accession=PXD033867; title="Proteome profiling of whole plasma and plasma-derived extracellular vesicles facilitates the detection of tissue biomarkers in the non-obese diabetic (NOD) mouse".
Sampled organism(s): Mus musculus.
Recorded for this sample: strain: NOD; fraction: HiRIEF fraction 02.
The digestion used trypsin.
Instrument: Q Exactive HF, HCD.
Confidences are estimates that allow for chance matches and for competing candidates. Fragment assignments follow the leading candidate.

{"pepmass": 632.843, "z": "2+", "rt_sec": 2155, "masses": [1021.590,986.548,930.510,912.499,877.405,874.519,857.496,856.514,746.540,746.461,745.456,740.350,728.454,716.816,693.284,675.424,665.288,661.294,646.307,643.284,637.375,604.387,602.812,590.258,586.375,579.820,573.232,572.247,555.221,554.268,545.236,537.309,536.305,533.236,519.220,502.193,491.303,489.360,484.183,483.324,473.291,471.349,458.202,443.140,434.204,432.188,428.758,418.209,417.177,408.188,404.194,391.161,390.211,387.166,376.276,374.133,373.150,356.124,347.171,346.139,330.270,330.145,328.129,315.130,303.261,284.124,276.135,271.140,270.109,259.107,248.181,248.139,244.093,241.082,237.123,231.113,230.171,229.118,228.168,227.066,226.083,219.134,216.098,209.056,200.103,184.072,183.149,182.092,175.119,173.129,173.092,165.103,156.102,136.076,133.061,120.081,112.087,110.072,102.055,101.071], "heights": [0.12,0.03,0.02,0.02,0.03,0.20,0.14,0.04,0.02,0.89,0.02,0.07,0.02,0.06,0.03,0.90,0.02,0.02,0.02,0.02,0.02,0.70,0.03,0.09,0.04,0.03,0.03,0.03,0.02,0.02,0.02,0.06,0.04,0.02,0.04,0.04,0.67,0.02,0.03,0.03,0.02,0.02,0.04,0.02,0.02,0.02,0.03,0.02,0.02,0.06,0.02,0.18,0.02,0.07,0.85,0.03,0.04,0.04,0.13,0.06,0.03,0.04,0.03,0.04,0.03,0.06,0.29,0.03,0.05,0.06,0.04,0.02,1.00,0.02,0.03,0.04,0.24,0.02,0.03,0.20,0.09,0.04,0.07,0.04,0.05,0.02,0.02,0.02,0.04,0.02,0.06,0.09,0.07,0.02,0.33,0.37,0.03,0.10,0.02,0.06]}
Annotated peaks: imm(Q) at 101.071 | imm(F) at 120.081 | int QA at 200.103 | a2 at 216.098 | b2-H2O at 226.083 | b2-NH3 at 227.066 | int LD at 229.118 | cleaved tag at 230.171 | b2 at 244.093 | int QF-CO at 248.139 | int QAA at 271.140 | int QF at 276.135 | int FQA at 347.171 | b3-H2O at 373.150 | b3-NH3 at 374.133 | y1 at 376.276 | b3 at 391.161 | int QFQ at 404.194 | int FQAA at 418.209 | y6-H2O²⁺ at 428.758 | y2-H2O at 473.291 | y2 at 491.303 | b4-NH3 at 502.193 | b4 at 519.220 | b5-H2O at 572.247 | b5-NH3 at 573.232 | y3-H2O at 586.375 | b5 at 590.258 | y3 at 604.387 | b6-H2O at 643.284 | b6 at 661.294 | y4 at 675.424 | y5-H2O at 728.454 | y5 at 746.461 | y6-H2O at 856.514 | y6-NH3 at 857.496 | y6 at 874.519 | y7 at 1021.590
Candidate peptides:
  DQFQAALDK[TMT6plex] (confidence 99%)
Molecular formula: C53[13C]4H90N13[15N]O18
Intensity explained: 75%
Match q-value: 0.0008
Residues whose order the peaks leave open: D1-Q2